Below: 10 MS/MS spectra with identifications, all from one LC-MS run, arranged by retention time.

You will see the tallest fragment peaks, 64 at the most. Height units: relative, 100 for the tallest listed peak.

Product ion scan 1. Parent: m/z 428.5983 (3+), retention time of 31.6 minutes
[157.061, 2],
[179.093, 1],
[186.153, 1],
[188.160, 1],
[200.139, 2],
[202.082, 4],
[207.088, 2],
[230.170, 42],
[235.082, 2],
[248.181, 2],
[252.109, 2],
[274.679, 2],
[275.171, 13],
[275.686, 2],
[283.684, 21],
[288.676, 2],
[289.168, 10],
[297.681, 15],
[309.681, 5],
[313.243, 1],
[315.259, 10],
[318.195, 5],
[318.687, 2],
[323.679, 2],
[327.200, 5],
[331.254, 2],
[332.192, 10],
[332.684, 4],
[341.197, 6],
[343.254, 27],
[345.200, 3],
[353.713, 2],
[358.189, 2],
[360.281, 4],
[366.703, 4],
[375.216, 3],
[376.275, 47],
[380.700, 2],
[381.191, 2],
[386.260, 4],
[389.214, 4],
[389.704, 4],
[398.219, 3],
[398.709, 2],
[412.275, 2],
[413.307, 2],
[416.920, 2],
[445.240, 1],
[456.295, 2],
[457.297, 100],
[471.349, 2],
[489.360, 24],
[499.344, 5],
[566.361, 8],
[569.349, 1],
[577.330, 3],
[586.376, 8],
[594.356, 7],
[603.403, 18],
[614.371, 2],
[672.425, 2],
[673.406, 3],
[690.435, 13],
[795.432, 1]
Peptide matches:
1. (tmt)-LNHSNLK(tmt) | 0.99
Modified residues: a TMT 6/10/11-plex tag on the N-terminus and a TMT 6/10/11-plex tag on K7; Calculated monoisotopic mass: 1282.7763 Da; Error: -2.5 ppm; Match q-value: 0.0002; Measured neutral mass: 1282.773 Da
Annotated peaks:
b2+ 457.297
y1+ 376.275
tag ion 230.170
b1+ 343.254
y2+ 489.360
y3+ 603.403
b3++ 297.681
y4+ 690.435
b4-H2O++ 332.192
b3-NH3++ 289.168
a1+ 315.259
a3+ 566.361
y3-NH3+ 586.376
b3+ 594.356
b4++ 341.197
b5-H2O++ 389.214
int(SN) 202.082
b5-NH3++ 389.704
b4-NH3++ 332.684
b3-NH3+ 577.330
b5++ 398.219
y4-NH3+ 673.406
y2-H2O+ 471.349
int(NH) 252.109
y4-H2O+ 672.425
b3-H2O++ 288.676
b5+ 795.432

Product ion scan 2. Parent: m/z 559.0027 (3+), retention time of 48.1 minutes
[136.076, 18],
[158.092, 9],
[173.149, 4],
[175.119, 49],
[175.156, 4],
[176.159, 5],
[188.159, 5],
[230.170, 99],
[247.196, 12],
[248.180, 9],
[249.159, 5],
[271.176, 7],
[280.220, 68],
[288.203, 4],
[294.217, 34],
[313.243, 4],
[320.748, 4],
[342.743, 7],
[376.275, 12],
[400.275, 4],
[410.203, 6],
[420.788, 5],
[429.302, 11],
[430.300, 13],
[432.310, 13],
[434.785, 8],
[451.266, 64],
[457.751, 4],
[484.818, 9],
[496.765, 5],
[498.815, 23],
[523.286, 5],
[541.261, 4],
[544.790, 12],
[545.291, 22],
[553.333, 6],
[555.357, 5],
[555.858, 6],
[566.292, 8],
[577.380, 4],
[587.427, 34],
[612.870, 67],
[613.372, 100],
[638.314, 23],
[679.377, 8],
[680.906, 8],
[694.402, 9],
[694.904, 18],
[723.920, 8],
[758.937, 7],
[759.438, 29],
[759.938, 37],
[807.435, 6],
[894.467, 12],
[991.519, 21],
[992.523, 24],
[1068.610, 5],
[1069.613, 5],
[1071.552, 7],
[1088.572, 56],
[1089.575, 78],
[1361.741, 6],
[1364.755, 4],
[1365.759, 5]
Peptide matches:
1. (tmt)-K(tmt)PPSQIDYLR | 0.99
Modified residues: a TMT 6/10/11-plex tag on the N-terminus and a TMT 6/10/11-plex tag on K1; Calculated monoisotopic mass: 1673.9870 Da; Error: -0.5 ppm; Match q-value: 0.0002; Measured neutral mass: 1673.986 Da
Annotated peaks:
b7++ iso1 613.372
tag ion 230.170
b7++ 612.870
y3+ 451.266
y9+ 1088.572
y1+ 175.119
b1+ 587.427
b1++ 294.217
y8+ iso1 992.523
b5++ 498.815
int(PPSQID) 638.314
y8+ 991.519
imm. Y 136.076
y7+ 894.467
y9++ 544.790
y1-NH3+ 158.092
b8++ 694.402
b4++ 434.785
y4+ 566.292
y5+ 679.377
y9-NH3+ 1071.552
b2++ 342.743
y2-NH3+ 271.176
b6++ iso1 555.858
int(PPSQ) 410.203
y6+ 807.435
b6++ 555.357
int(PPSQI) 523.286
y2+ 288.203
int(PSQID) 541.261

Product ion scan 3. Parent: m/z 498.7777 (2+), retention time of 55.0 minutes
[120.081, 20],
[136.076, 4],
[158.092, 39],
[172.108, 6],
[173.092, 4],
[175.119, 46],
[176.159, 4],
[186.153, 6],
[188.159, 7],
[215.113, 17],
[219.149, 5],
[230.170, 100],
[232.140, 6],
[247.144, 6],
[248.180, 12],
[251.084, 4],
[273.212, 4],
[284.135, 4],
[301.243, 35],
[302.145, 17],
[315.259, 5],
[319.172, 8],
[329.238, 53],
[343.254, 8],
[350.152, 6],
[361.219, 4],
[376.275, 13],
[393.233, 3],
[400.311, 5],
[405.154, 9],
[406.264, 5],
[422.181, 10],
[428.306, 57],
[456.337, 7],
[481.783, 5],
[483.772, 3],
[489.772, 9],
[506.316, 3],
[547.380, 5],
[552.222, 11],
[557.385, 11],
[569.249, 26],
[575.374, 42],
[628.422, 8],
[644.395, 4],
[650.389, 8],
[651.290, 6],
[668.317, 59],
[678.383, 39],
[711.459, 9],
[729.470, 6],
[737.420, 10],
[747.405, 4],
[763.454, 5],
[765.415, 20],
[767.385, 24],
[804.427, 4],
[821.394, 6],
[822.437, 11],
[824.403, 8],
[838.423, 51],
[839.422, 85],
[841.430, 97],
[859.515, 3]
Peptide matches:
1. [+229.1629]-VVFCSGR | 0.90
Measured neutral mass: 995.541 Da
Annotated peaks:
tag ion 230.170
y6+ 668.317
b2+ 428.306
b1+ 329.238
y1+ 175.119
b3+ 575.374
y1-NH3+ 158.092
b4+ 678.383
a1+ 301.243
y5+ 569.249
b5+ 765.415
imm. F 120.081
y3-NH3+ 302.145
y2-NH3+ 215.113
b6+ 822.437
y5-NH3+ 552.222
a5+ 737.420
y4+ 422.181
y4-NH3+ 405.154
parent-H2O++ 489.772
y3+ 319.172
a4+ 650.389
y2+ 232.140
int(VF) 247.144
int(VFC) 350.152
y6-NH3+ 651.290
a2+ 400.311
a3+ 547.380
int(VF-CO) 219.149
int(FC) 251.084
b5-H2O+ 747.405
b6-H2O+ 804.427

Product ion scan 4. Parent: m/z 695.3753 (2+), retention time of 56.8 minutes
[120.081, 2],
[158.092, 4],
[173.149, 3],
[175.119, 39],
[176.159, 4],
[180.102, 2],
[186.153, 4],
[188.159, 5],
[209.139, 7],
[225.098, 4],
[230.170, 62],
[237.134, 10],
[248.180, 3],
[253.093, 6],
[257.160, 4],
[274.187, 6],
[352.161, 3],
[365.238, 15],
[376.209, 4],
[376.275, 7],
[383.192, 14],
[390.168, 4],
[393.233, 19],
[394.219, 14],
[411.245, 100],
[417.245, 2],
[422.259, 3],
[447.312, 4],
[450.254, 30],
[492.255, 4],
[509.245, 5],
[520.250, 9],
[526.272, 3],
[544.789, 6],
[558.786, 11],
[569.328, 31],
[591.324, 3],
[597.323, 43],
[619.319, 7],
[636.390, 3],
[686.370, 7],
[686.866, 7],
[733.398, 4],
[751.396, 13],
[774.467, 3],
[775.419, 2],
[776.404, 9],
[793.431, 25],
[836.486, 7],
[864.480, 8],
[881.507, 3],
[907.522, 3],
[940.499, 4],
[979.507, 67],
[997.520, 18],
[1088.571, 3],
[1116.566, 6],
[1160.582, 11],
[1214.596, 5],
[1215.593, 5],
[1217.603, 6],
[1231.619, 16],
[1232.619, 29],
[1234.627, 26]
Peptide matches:
1. (tmt)-YGFPGLDHVR | 0.99
Modified residues: a TMT 6/10/11-plex tag on the N-terminus; Calculated monoisotopic mass: 1388.7404 Da; Error: -3.1 ppm; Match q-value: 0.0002; Measured neutral mass: 1388.736 Da
Annotated peaks:
y3+ 411.245
b7+ 979.507
tag ion 230.170
b3+ 597.323
y1+ 175.119
a3+ 569.328
b2+ 450.254
y7+ 793.431
b1+ 393.233
y9+ 997.520
a1+ 365.238
y3-NH3+ 394.219
int(PGLD) 383.192
b5+ 751.396
b8++ 558.786
int(HV) 237.134
int(PGLDH) 520.250
y7-NH3+ 776.404
b6+ 864.480
parent-NH3++ 686.866
int(HV-CO) 209.139
parent-H2O++ 686.370
a6+ 836.486
int(PGLDHV) 619.319
b8+ 1116.566
y2+ 274.187
int(DH) 253.093
y4-NH3+ 509.245
y1-NH3+ 158.092
y8+ 940.499
y2-NH3+ 257.160
int(DH-CO) 225.098
y4+ 526.272
int(DHV) 352.161
a8+ 1088.571
a2+ 422.259
imm. F 120.081
y7-H2O+ 775.419

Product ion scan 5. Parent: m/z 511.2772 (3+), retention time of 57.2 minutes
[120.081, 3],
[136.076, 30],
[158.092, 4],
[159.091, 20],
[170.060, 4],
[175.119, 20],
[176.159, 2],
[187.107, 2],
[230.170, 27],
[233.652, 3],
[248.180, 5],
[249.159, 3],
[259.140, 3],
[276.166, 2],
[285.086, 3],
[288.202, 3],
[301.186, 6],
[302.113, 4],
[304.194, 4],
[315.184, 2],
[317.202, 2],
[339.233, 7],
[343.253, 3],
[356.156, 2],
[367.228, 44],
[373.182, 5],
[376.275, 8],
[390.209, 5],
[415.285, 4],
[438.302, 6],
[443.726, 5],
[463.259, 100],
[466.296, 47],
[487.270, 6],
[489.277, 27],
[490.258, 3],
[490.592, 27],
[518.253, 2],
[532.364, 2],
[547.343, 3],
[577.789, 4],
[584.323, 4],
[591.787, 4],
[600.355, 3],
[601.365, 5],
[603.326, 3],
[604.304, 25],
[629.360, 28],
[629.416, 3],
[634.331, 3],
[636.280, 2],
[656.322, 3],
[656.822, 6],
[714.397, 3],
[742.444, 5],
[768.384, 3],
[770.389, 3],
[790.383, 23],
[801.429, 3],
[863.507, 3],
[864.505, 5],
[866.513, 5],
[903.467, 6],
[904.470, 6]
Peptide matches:
1. (tmt)-HVYIWDVNTR | 0.99
Modified residues: a TMT 6/10/11-plex tag on the N-terminus; Calculated monoisotopic mass: 1530.8146 Da; Error: -3.1 ppm; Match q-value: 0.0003; Measured neutral mass: 1530.810 Da
Annotated peaks:
b2+ 466.296
b1+ 367.228
imm. Y 136.076
b3+ 629.360
y4+ 489.277
tag ion 230.170
y5+ 604.304
y6+ 790.383
y1+ 175.119
imm. W 159.091
a1+ 339.233
a2+ 438.302
y7+ iso1 904.470
y7+ 903.467
y3+ 390.209
y7-NH3++ 443.726
y3-NH3+ 373.182
b4+ 742.444
a3+ 601.365
y1-NH3+ 158.092
int(WD) 302.113
y2-NH3+ 259.140
b2++ 233.652
y2+ 276.166
b3++ 315.184

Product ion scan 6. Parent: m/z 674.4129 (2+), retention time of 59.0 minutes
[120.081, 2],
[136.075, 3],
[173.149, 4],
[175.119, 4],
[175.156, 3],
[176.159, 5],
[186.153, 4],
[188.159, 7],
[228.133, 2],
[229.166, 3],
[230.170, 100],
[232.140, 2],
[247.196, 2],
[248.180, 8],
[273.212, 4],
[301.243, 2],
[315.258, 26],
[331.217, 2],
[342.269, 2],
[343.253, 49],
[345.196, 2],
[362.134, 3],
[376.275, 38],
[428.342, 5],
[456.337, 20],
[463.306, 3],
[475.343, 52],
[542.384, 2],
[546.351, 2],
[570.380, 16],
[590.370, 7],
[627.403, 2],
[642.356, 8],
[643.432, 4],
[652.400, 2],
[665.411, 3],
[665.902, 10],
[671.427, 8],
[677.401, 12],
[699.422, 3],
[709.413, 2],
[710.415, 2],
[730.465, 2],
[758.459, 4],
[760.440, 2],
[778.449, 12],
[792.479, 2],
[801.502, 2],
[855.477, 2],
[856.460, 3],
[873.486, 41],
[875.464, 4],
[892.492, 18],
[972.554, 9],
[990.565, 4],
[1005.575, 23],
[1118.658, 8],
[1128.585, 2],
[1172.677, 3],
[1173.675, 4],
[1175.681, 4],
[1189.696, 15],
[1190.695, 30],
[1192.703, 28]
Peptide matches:
1. (tmt)-LLNTSDVK(tmt) | 0.99
Modified residues: a TMT 6/10/11-plex tag on the N-terminus and a TMT 6/10/11-plex tag on K8; Calculated monoisotopic mass: 1346.8175 Da; Error: -4.6 ppm; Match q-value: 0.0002; Measured neutral mass: 1346.811 Da
Annotated peaks:
tag ion 230.170
y2+ 475.343
b1+ 343.253
b6+ 873.486
y1+ 376.275
a1+ 315.258
y7+ 1005.575
b2+ 456.337
y6+ 892.492
b3+ 570.380
y5+ 778.449
y4+ 677.401
parent-NH3++ 665.902
b7+ 972.554
b4+ 671.427
y3+ 590.370
a2+ 428.342
b5+ 758.459
y6-NH3+ 875.464
a4+ 643.432
b6-NH3+ 856.460
parent-H2O++ 665.411
a3+ 542.384
int(LN) 228.133
b6-H2O+ 855.477
y5-H2O+ 760.440
a5+ 730.465

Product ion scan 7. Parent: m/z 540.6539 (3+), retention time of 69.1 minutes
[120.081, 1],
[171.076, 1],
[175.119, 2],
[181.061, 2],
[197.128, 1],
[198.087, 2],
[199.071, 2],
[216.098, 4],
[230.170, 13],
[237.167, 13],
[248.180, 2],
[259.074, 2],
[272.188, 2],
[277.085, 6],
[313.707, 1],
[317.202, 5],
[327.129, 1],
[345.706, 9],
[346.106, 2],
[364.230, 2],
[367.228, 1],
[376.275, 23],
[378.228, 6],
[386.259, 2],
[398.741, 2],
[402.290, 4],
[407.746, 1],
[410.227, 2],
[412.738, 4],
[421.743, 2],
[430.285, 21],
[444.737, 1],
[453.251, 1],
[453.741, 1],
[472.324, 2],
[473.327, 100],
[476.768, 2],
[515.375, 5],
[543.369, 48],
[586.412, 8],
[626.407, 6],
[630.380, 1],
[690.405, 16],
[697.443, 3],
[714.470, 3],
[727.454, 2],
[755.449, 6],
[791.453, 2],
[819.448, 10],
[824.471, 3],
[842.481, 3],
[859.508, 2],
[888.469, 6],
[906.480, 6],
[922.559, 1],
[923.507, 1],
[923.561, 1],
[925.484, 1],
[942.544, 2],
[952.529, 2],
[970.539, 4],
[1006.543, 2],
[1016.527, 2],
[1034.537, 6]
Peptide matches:
1. (tmt)-SIIM(ox)ESQLPK(tmt) | 0.99
Modified residues: a TMT 6/10/11-plex tag on the N-terminus, oxidation on M4 and a TMT 6/10/11-plex tag on K10; Calculated monoisotopic mass: 1618.9370 Da; Error: +1.8 ppm; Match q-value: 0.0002; Measured neutral mass: 1618.940 Da
Annotated peaks:
y2+ 473.327
b3+ 543.369
y1+ 376.275
b2+ 430.285
b4+ 690.405
y2++ 237.167
tag ion 230.170
b5+ 819.448
y3+ 586.412
b4-CH4SO+ 626.407
b6+ 906.480
b6-H2O+ 888.469
b7+ 1034.537
b5-CH4SO+ 755.449
int(M(ox)E) 277.085
b1+ 317.202
a3+ 515.375
a2+ 402.290
b7-CH4SO+ 970.539
int(SQ) 216.098
b6-CH4SO+ 842.481
y4-NH3+ 697.443
y4+ 714.470
int(M(ox)E-H2O) 259.074
int(SQ-H2O) 198.087
a5+ 791.453
b7-H2O+ 1016.527
a7+ 1006.543

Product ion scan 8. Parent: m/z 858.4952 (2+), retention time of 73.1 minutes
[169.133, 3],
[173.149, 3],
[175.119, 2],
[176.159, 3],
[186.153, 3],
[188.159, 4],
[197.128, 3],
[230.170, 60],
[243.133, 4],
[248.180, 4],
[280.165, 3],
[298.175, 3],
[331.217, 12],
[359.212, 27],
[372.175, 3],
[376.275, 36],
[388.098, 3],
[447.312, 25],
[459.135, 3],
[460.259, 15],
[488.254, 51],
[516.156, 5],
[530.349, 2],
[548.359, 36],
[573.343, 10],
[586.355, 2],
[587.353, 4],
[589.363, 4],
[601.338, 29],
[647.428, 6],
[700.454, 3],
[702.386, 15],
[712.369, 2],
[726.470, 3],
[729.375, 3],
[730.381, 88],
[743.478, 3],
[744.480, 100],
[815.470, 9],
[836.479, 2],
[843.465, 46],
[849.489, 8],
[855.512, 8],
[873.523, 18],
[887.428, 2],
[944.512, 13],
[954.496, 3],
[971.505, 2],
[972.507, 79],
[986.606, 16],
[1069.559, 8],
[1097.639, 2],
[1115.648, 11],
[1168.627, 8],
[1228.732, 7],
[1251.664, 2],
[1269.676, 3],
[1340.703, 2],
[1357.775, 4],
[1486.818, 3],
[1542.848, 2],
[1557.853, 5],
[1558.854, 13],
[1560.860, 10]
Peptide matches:
1. (tmt)-EELELEPVTAK(tmt) | 0.99
Modified residues: a TMT 6/10/11-plex tag on the N-terminus and a TMT 6/10/11-plex tag on K11; Calculated monoisotopic mass: 1714.9759 Da; Error: -0.0 ppm; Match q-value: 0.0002; Measured neutral mass: 1714.976 Da
Annotated peaks:
y5+ 744.480
b4+ 730.381
b6+ 972.507
tag ion 230.170
b2+ 488.254
b5+ 843.465
y3+ 548.359
y1+ 376.275
b3+ 601.338
b1+ 359.212
y2+ 447.312
y6+ 873.523
y7+ 986.606
a4+ 702.386
a2+ 460.259
a6+ 944.512
a1+ 331.217
y8+ 1115.648
a3+ 573.343
a5+ 815.470
y6-H2O+ 855.512
b7+ 1069.559
b8+ 1168.627
parent-H2O++ 849.489
y9+ 1228.732
y4+ 647.428
y10+ 1357.775
int(EL) 243.133
b9+ 1269.676
y5-H2O+ 726.470
int(PV) 197.128
b6-H2O+ 954.496
int(PVT) 298.175
int(PV-CO) 169.133
int(PVT-H2O) 280.165
int(ELE) 372.175
y8-H2O+ 1097.639
b9-H2O+ 1251.664
b10+ 1340.703
b4-H2O+ 712.369
y3-H2O+ 530.349

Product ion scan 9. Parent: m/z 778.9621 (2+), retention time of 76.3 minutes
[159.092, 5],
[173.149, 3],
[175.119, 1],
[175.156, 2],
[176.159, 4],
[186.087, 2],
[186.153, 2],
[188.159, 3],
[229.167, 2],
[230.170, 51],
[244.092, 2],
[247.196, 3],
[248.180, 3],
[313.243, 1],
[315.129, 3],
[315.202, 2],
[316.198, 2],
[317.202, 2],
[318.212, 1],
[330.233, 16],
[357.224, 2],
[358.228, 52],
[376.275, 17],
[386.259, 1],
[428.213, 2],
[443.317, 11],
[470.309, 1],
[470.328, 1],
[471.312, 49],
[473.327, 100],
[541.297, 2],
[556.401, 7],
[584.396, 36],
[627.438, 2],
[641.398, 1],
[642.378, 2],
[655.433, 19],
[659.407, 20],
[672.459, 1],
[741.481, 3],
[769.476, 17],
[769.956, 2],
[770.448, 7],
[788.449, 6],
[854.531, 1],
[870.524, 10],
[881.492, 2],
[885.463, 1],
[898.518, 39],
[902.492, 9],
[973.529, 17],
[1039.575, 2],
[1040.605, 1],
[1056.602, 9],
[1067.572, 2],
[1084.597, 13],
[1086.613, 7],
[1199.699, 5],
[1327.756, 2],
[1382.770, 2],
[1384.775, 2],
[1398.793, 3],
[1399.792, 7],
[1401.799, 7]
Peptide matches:
1. (tmt)-QLIANEWPK(tmt) | 0.99
Modified residues: a TMT 6/10/11-plex tag on the N-terminus and a TMT 6/10/11-plex tag on K9; Calculated monoisotopic mass: 1555.9128 Da; Error: -2.0 ppm; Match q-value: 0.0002; Measured neutral mass: 1555.910 Da
Annotated peaks:
y2+ 473.327
b1+ 358.228
tag ion 230.170
b2+ 471.312
b6+ 898.518
b3+ 584.396
y3+ 659.407
b4+ 655.433
b5+ 769.476
y1+ 376.275
y6+ 973.529
a1+ 330.233
b7+ 1084.597
a2+ 443.317
a6+ 870.524
y5+ 902.492
a7+ 1056.602
parent-NH3++ 770.448
y7+ 1086.613
a3+ 556.401
y4+ 788.449
imm. W 159.092
y8+ 1199.699
a5+ 741.481
int(ANE) 315.129
b6-NH3+ 881.492
b7-NH3+ 1067.572
int(NE) 244.092
y3-NH3+ 642.378
parent-H2O++ 769.956
int(AN) 186.087
int(IANE) 428.213
a4+ 627.438
y3-H2O+ 641.398
y5-NH3+ 885.463

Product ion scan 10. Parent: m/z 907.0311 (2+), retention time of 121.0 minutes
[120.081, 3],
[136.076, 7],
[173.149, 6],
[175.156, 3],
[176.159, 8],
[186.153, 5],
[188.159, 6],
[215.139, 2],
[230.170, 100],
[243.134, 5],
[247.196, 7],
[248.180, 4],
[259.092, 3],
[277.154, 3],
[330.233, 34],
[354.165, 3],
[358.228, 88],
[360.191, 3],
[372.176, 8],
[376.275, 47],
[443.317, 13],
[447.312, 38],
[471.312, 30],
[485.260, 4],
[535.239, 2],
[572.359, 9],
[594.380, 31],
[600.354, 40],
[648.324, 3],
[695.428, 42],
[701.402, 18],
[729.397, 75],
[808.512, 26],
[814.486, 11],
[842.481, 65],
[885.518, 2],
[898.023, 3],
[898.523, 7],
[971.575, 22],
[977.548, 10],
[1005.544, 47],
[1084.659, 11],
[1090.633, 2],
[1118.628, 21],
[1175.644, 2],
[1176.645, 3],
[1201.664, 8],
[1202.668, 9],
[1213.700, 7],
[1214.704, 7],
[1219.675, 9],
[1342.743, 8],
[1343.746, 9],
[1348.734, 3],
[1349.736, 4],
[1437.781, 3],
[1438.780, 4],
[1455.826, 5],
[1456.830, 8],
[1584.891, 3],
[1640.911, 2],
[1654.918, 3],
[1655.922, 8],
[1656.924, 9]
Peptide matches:
1. (tmt)-QIEELYLTFAK(tmt) | 0.99
Modified residues: a TMT 6/10/11-plex tag on the N-terminus and a TMT 6/10/11-plex tag on K11; Calculated monoisotopic mass: 1812.0439 Da; Error: +2.1 ppm; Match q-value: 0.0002; Measured neutral mass: 1812.048 Da
Annotated peaks:
tag ion 230.170
b1+ 358.228
b4+ 729.397
b5+ 842.481
y1+ 376.275
b6+ 1005.544
y4+ 695.428
b3+ 600.354
y2+ 447.312
a1+ 330.233
y3+ 594.380
b2+ 471.312
y5+ 808.512
y6+ 971.575
b7+ 1118.628
a4+ 701.402
a2+ 443.317
y7+ 1084.659
a5+ 814.486
a6+ 977.548
b8-H2O+ iso1 1202.668
y9+ iso1 1343.746
a3+ 572.359
b8+ 1219.675
int(IEE) 372.176
b8-H2O+ 1201.664
y9+ 1342.743
y10+ iso1 1456.830
parent-NH3++ 898.523
imm. Y 136.076
y8+ iso1 1214.704
y8+ 1213.700
y10+ 1455.826
int(IE) 243.134
b9-H2O+ iso1 1349.736
int(IEEL) 485.260
b10+ iso1 1438.780
imm. F 120.081
int(LY) 277.154
int(EE) 259.092
parent-H2O++ 898.023
b9-H2O+ 1348.734
int(IEE-H2O) 354.165
b10+ 1437.781
int(EELY) 535.239
int(LT) 215.139
a7+ 1090.633

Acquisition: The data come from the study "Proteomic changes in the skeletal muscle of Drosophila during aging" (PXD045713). The analysed material came from Drosophila melanogaster. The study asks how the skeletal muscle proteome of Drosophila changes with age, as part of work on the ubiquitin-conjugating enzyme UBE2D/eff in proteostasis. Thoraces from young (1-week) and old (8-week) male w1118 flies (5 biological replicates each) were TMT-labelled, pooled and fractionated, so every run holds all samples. The sample: run type: fraction series; strain: w1118; material: thorax (skeletal muscle), male; mixed conditions: age 1 week and 8 weeks; fraction: 1. Protein cleavage by trypsin. Acquisition details: instrument Orbitrap Fusion, fragmentation HCD.